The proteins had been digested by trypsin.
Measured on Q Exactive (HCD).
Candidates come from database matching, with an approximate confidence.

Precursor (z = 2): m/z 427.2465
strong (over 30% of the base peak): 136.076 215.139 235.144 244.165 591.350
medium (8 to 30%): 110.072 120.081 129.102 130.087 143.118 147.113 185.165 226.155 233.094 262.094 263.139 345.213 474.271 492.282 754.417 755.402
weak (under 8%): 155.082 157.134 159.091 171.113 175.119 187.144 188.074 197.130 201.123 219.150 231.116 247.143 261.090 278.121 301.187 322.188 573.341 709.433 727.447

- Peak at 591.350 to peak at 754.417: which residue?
  A residue mass of 163.063, that of tyrosine (Y), matches the observed gap of 163.067.

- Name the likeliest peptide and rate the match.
  VYVFTPK 99%

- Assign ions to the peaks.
  136.076 imm Y
244.165 y2
235.144 a2
591.350 y5
129.102 y1-18
120.081 imm F
263.139 b2
147.113 y1
754.417 y6
345.213 y3
226.155 y2-18
130.087 y1-17
474.271 y4-18
492.282 y4
573.341 y5-18
219.150 int. VF-28
247.143 int. VF

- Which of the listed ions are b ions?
  b2.

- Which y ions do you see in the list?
  y1, y2, y3, y4, y5 and y6.

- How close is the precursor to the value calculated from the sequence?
  Error +4.6 ppm vs. calculated m/z 427.2445.